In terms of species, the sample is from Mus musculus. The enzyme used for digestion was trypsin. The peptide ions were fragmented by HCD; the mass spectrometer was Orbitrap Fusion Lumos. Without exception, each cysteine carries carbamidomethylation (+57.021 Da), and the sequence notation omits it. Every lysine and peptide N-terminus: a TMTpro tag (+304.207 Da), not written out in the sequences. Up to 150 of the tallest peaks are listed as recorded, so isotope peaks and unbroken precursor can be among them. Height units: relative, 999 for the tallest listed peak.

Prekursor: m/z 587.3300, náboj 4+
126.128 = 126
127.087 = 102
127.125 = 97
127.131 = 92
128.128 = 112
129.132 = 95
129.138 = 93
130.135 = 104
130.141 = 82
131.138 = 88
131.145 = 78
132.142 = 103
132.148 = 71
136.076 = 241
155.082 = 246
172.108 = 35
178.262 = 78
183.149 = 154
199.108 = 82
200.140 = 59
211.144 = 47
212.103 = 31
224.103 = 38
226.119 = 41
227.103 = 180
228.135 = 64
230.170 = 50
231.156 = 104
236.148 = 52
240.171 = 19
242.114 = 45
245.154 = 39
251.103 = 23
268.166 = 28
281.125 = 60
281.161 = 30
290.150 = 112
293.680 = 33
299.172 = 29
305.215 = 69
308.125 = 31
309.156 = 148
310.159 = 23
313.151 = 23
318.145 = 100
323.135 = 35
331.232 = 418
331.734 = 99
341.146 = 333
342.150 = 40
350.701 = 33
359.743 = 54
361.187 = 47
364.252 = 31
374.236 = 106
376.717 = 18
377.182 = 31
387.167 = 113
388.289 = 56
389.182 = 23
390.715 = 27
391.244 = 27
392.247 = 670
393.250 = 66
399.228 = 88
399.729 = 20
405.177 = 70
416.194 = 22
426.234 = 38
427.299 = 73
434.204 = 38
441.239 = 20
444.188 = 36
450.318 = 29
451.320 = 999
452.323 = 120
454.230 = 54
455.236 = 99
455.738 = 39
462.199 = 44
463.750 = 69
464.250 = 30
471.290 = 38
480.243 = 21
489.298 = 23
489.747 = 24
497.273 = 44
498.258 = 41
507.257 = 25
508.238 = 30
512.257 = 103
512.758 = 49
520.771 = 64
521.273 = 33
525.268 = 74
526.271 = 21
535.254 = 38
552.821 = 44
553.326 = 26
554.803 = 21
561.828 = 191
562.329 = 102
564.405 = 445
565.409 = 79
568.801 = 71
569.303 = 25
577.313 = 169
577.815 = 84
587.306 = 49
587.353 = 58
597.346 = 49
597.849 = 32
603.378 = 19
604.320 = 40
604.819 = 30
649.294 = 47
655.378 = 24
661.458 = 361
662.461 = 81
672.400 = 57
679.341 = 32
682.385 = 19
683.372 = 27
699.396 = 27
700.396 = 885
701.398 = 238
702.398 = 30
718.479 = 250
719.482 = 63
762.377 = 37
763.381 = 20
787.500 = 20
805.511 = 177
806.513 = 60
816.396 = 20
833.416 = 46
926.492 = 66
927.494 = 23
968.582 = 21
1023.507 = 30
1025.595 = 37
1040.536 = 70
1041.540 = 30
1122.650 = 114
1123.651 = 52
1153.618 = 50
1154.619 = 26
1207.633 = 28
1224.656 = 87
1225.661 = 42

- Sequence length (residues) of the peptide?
  17 amino acid residues.

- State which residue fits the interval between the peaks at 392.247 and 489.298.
  The gap amounts to 97.051; the matching residue is proline (P) at residue mass 97.053.

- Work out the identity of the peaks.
  451.320 -> y1, 564.405 -> y2, 661.458 -> y3, 331.232 -> y3^2, 718.479 -> y4, 359.743 -> y4^2, 805.511 -> y5, 968.582 -> y6, 1025.595 -> y7, 1122.650 -> y8, 561.828 -> y8^2, 597.346 -> y9^2, 392.247 -> b1, 489.298 -> b2, 700.396 -> b4, 926.492 -> b6, 1040.536 -> b7, 1153.618 -> b8, 1224.656 -> b9, 787.500 -> y5-18, 552.821 -> y8-18^2, 471.290 -> b2-18, 682.385 -> b4-18, 683.372 -> b4-17, 1023.507 -> b7-17, 1207.633 -> b9-17, 364.252 -> a1, 672.400 -> a4, 127.087 -> PG-28 internal, 155.082 -> PG internal, 183.149 -> PL-28 internal, 199.108 -> PE-28 internal, 200.140 -> NI-28 internal, 211.144 -> PL internal, 212.103 -> PN internal, 224.103 -> SGP-18 internal, 226.119 -> APG internal, 227.103 -> PE internal, 228.135 -> NI internal, 242.114 -> SGP internal, 251.103 -> YS internal, 268.166 -> GPL internal, 299.172 -> NIA internal, 308.125 -> GYS internal, 309.156 -> PPN internal, 318.145 -> PGY internal, 323.135 -> NPE-18 internal, 341.146 -> NPE internal, 389.182 -> APGY internal, 405.177 -> PGYS internal, 454.230 -> PENI internal, 462.199 -> PGYSG internal, 525.268 -> PENIA internal, 535.254 -> PPNPE internal, 649.294 -> PPNPEN internal, 136.076 -> immonium Y, 305.215 -> intact tag, 126.128 -> reporter, 127.125 -> reporter, 127.131 -> reporter, 128.128 -> reporter, 129.132 -> reporter, 129.138 -> reporter, 130.135 -> reporter, 130.141 -> reporter, 131.138 -> reporter, 131.145 -> reporter, 132.142 -> reporter, 132.148 -> reporter, 310.159 -> PPN internal M+1, 331.734 -> y3^2 M+1, 342.150 -> NPE internal M+1, 393.250 -> b1 M+1, 452.323 -> y1 M+1, 526.271 -> PENIA internal M+1, 553.326 -> y8-18^2 M+1, 562.329 -> y8^2 M+1, 565.409 -> y2 M+1, 597.849 -> y9^2 M+1, 662.461 -> y3 M+1, 701.398 -> b4 M+1, 702.398 -> b4 M+2, 719.482 -> y4 M+1, 806.513 -> y5 M+1, 927.494 -> b6 M+1, 1041.540 -> b7 M+1, 1123.651 -> y8 M+1, 1154.619 -> b8 M+1, 1225.661 -> b9 M+1

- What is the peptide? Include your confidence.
  #1 SPPNPENIAPGYSGPLK - 99%

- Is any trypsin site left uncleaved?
  No site was missed.

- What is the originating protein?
  Myozenin-2 (Myoz2, Q9JJW5), residues 116 to 132.

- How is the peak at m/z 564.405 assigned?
  It is y2 at m/z 564.405: the last 2 residues (LK), charge 1+.